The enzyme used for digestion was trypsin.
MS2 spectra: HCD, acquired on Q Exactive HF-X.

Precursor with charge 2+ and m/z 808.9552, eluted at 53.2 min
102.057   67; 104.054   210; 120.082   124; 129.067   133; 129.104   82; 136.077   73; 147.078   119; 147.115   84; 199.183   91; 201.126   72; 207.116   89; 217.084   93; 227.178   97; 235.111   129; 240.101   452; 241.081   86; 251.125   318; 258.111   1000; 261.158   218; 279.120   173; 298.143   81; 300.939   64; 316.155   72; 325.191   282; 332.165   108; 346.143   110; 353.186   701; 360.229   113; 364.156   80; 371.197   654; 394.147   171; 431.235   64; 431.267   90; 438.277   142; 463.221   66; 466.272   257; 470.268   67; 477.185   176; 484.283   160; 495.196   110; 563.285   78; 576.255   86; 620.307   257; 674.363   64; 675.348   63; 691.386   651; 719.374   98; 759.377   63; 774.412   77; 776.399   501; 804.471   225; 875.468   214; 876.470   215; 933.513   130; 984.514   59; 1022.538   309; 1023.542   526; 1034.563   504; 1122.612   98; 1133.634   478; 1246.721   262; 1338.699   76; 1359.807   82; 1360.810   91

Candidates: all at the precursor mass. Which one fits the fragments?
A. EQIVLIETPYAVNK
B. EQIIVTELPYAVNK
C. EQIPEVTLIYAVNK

Option B: EQIIVTELPYAVNK. Tally of matched b and y ions: 11 for A, 14 for B and 8 for C.

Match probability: 99%
Fragment matches: y1 147.115, y2 261.158, y3 360.229, y4 431.267, y6 691.386, y7 804.471, y8 933.513, y9 1034.563, y10 1133.634, y11 1246.721, y12 1359.807, b2 258.111, b3 371.197, b4 484.283, y1-H2O 129.104, y6-NH3 674.363, b2-H2O 240.101, b3-H2O 353.186, b4-H2O 466.272, a1 102.057, internal II-CO 199.183, internal VT 201.126, internal YA-CO 207.116, internal II 227.178, internal YA 235.111, internal PYA 332.165, internal PYAV 431.235, Imm-Y 136.077, y12 isotope 1360.810